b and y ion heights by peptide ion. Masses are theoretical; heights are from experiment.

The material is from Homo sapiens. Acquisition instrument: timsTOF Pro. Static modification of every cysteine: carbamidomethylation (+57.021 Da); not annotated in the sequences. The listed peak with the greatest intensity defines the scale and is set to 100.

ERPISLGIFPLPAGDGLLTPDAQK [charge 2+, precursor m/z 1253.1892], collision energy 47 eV
461.235;17 [y4] 558.288;35 [y5] 659.336;100 [y6] 1013.578;94 [b9] 1223.715;32 [b11]

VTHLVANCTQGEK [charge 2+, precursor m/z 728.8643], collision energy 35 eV
333.177;19 [y3] 338.182;17 [b3] 451.266;37 [b4] 550.335;100 [b5] 562.283;90 [y5] 621.372;49 [b6]
722.314;37 [y6] 836.357;20 [y7] 907.394;22 [y8] 1006.462;66 [y9] 1119.546;46 [y10]

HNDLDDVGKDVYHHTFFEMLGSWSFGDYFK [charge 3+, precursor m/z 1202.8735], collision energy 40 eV
457.245;55 [y3] 480.220;71 [b4] 555.247;25 [b10²⁺] 595.247;62 [b5] 629.293;56 [y5] 710.274;67 [b6]
809.342;59 [b7] 863.393;61 [y7] 1109.486;26 [b10] 1118.501;100 [y18²⁺] 1136.505;34 [y9] 1193.526;83 [y10]
1207.547;39 [b20²⁺] 1208.554;55 [b11] 1249.567;71 [y20²⁺]

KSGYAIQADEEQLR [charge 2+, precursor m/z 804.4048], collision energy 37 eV
436.219;71 [b4] 507.256;24 [b5] 545.304;64 [y4] 620.340;24 [b6] 674.347;100 [y5] 748.399;11 [b7]
789.374;35 [y6] 819.436;23 [b8] 860.411;24 [y7] 988.469;34 [y8] 1101.553;23 [y9]

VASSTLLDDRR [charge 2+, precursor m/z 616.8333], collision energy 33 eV
258.145;23 [b3] 331.220;100 [y2] 446.225;45 [b5] 446.247;73 [y3] 561.274;9 [y4] 672.393;54 [b7]
674.358;43 [y5] 787.442;12 [y6] 888.490;10 [y7] 902.447;46 [b9] 975.522;33 [y8] 1058.548;36 [b10]
1062.554;52 [y9]

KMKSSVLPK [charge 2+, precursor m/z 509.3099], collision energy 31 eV
244.166;100 [y2] 260.143;93 [b2] 388.238;84 [b3] 774.454;87 [b7] 889.518;19 [y8]

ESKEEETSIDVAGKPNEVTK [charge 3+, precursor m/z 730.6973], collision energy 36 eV
217.082;33 [b2] 248.160;49 [y2] 345.177;14 [b3] 347.229;16 [y3] 408.235;21 [y7²⁺] 436.745;8 [y8²⁺]
472.264;32 [y9²⁺] 474.219;27 [b4] 476.271;5 [y4] 521.798;31 [y10²⁺] 574.751;33 [b10²⁺] 579.312;30 [y11²⁺]
590.314;19 [y5] 603.262;11 [b5] 624.286;10 [b11²⁺] 635.854;10 [y12²⁺] 679.370;8 [y13²⁺] 687.367;100 [y6]
688.315;18 [b13²⁺] 729.894;30 [y14²⁺] 732.305;29 [b6] 794.415;56 [y15²⁺] 815.462;21 [y7] 833.352;18 [b7]
858.936;27 [y16²⁺] 872.484;24 [y8] 920.384;14 [b8] 923.457;22 [y17²⁺] 943.521;49 [y9] 971.966;10 [b18²⁺]
987.505;4 [y18²⁺] 1022.490;21 [b19²⁺] 1031.021;4 [y19²⁺] 1033.468;4 [b9] 1042.589;14 [y10] 1148.495;23 [b10]
1157.616;18 [y11] 1247.564;6 [b11] 1270.700;11 [y12]

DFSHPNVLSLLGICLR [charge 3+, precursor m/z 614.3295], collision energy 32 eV
288.203;4 [y2] 366.215;36 [y6²⁺] 448.234;43 [y3] 487.194;23 [b4] 499.241;48 [b9²⁺] 555.783;28 [b10²⁺]
561.318;13 [y4] 572.350;20 [y10²⁺] 618.339;100 [y5] 698.289;23 [b6] 731.423;36 [y6] 797.358;31 [b7]
844.507;11 [y7] 910.442;4 [b8] 931.539;18 [y8] 997.474;23 [b9] 1110.558;11 [b10] 1280.663;12 [b12]

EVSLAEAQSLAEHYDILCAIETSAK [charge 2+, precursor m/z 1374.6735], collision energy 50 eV
535.272;100 [y5] 629.314;48 [b6] 648.356;19 [y6] 719.393;19 [y7] 828.410;19 [b8] 915.442;20 [b9]
1105.592;19 [y10] 1228.606;44 [b12] 1365.664;26 [b13]

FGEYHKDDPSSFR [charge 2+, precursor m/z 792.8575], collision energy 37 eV
322.187;22 [y2] 334.140;72 [b3] 409.219;37 [y3] 496.251;40 [y4] 497.203;13 [b4] 593.304;91 [y5]
634.262;48 [b5] 708.331;48 [y6] 762.357;43 [b6] 823.358;50 [y7] 877.384;86 [b7] 951.453;19 [y8]
992.411;100 [b8] 1088.512;9 [y9] 1176.496;53 [b10]